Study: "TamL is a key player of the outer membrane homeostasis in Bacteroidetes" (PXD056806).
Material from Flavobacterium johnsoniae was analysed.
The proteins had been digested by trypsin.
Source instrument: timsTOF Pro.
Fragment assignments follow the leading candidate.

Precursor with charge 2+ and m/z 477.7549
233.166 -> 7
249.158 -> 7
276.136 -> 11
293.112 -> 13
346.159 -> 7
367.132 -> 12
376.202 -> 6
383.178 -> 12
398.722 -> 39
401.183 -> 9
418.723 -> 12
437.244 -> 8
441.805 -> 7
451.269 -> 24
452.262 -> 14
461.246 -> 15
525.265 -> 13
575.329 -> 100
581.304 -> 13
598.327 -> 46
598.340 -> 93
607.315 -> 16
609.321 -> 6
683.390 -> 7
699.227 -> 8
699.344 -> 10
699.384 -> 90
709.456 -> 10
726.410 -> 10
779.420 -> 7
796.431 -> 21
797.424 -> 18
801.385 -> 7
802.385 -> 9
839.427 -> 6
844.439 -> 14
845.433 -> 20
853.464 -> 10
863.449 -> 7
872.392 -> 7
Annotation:
- y3, 451.269
- y4, 598.340
- y5, 699.384
- y6, 796.431
- y6++, 398.722
- y7, 853.464
- y4-NH3, 581.304
- y6-NH3, 779.420
- y7-NH3++, 418.723
Candidate: TGPTFIYR (0.99)
Modified residues: none | Calculated monoisotopic mass: 953.4971 Da | Precursor error: -1.9 ppm | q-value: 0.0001 | Precursor neutral mass: 953.495 Da | Residues whose order the peaks leave open: I6-R8